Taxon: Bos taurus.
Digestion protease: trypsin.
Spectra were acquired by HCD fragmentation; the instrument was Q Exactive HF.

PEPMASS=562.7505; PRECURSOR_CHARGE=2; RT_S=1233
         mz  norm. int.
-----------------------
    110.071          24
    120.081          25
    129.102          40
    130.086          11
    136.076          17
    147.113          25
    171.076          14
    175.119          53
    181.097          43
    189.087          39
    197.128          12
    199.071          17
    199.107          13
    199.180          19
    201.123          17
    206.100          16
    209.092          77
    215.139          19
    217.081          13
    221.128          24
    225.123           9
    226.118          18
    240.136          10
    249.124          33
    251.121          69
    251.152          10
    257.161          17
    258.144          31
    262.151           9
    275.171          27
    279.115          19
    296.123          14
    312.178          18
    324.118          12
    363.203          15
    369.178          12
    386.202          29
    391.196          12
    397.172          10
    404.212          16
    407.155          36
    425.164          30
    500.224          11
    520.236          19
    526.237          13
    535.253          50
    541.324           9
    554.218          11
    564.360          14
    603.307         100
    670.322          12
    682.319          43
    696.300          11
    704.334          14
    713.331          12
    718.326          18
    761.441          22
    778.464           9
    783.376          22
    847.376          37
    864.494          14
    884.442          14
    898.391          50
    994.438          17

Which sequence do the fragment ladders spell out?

In neutral form, the 2+ precursor at m/z 562.7505 has a mass of 1123.486 Da.

y-ion series, C-terminus onward, starting at 19.018 (water plus a proton):
y1 147.113: +128.095 = K
y2 275.171: +128.058 = Q
y3 404.212: +129.041 = E
y4 535.253: +131.041 = M
y5 682.319: +147.066 = F
y6 783.376: +101.057 = T
y7 898.391: +115.015 = D
Remaining mass between the last y ion and MH+: 226.10 = perhaps E + P (order unknown)

Sequence with mass gaps: [gap 226.10]DTFMEQK.

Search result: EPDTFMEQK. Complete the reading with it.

- EP: calculated 226.095, observed 226.10
The peptide's calculated mass is 1123.486 Da.

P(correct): 99%
Fragment assignments: 120.081 is imm(F), 129.102 is y1-H2O, 130.086 is y1-NH3, 147.113 is y1, 199.107 is a2, 209.092 is b2-H2O, 257.161 is y2-H2O, 258.144 is y2-NH3, 275.171 is y2, 324.118 is b3-H2O, 386.202 is y3-H2O, 404.212 is y3, 425.164 is b4-H2O, 535.253 is y4, 682.319 is y5, 783.376 is y6, 898.391 is y7